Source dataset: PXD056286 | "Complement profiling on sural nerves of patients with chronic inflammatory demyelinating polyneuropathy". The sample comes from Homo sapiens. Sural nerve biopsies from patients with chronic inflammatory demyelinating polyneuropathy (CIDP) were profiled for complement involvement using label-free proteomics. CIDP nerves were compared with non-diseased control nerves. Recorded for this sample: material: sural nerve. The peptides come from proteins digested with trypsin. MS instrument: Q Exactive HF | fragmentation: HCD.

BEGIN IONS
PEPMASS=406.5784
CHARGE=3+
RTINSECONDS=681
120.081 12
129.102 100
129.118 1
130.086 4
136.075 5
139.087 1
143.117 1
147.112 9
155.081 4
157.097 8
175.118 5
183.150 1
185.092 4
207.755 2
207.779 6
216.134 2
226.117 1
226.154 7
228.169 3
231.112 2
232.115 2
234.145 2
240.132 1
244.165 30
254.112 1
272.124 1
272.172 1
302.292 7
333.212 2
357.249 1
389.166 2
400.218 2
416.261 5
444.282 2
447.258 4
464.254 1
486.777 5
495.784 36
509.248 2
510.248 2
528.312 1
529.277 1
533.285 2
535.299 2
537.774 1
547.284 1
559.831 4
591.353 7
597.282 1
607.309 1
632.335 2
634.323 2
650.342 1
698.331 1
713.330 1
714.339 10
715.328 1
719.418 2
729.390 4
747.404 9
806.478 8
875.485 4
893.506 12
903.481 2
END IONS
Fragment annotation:
147.112: y1 +K
244.165: y2 +P
357.249: y3 +L
444.282: y4 +S
591.353: y5 +F
806.478: y7 +SK
893.506: y8 +S
447.258: y8++
495.784: y9++ +P
559.831: y10++ +K
228.169: b2 +VK
129.102: y1-H2O
130.086: y1-NH3
226.154: y2-H2O
486.777: y9-H2O++
254.112: internal PSS-H2O
272.124: internal PSS
400.218: internal KPSS
547.284: internal PSSKF
634.323: internal PSSKFS
120.081: imm. F
Candidate sequences:
1. VKPSSKFSLPK, near certain, 99%
Molecular formula: C57H96N14O15; Mass error: -3.8 ppm; Bonds covered: 9 of 10; Neutral mass: 1216.713 Da; Stretches of unproven order: S5-K6